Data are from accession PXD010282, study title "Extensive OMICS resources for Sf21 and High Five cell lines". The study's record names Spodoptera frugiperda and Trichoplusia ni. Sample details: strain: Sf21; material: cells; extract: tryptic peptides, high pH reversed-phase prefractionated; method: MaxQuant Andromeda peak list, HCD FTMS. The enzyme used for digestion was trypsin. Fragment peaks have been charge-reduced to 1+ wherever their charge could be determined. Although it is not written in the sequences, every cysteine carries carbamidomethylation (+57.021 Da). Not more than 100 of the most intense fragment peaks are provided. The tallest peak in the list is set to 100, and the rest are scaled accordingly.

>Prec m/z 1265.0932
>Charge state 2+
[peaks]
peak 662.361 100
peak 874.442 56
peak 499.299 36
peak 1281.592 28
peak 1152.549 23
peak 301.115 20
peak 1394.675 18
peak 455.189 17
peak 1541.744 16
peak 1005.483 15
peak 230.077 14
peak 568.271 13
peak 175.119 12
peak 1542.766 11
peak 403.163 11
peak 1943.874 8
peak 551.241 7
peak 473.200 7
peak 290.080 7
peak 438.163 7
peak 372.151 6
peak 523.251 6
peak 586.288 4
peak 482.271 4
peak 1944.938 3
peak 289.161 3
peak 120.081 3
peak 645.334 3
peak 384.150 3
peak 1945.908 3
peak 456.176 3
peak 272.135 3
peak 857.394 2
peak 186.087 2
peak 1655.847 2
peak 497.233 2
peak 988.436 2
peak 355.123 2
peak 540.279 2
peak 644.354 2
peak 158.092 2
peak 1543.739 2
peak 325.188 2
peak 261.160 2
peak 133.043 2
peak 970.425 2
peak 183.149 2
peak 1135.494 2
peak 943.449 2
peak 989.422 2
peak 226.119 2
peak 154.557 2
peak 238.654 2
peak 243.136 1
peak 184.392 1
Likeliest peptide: DNAATICEIFLEFMPDYPINR, confident, 99%
Mods: only the fixed ones | Molecular formula: C113H169N27O35S2 | Error: +0.1 ppm | Bond coverage: 15 of 20 | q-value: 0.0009 | Order not shown by the fragments: D1-N2, C7-I9, P15-D16, P18-I19
Peak annotations: 120.081 imm. F, 133.043 imm. C(cam), 158.092 y1-NH3, 175.119 y1, 186.087 int(NA), 230.077 b2, 243.136 int(EI), 261.160 int(IF), 272.135 y2-NH3, 289.161 y2, 290.080 int(CE), 301.115 b3, 325.188 int(PIN), 355.123 b4-NH3, 372.151 b4, 403.163 int(ICE), 455.189 b5-H2O, 456.176 b5-NH3, 473.200 b5, 482.271 y4-NH3, 499.299 y4, 568.271 b6-H2O, 586.288 b6, 645.334 y5-NH3, 662.361 y5, 874.442 y7, 970.425 b9-H2O, 988.436 b9, 1005.483 y8, 1152.549 y9, 1281.592 y10, 1394.675 y11, 1541.744 y12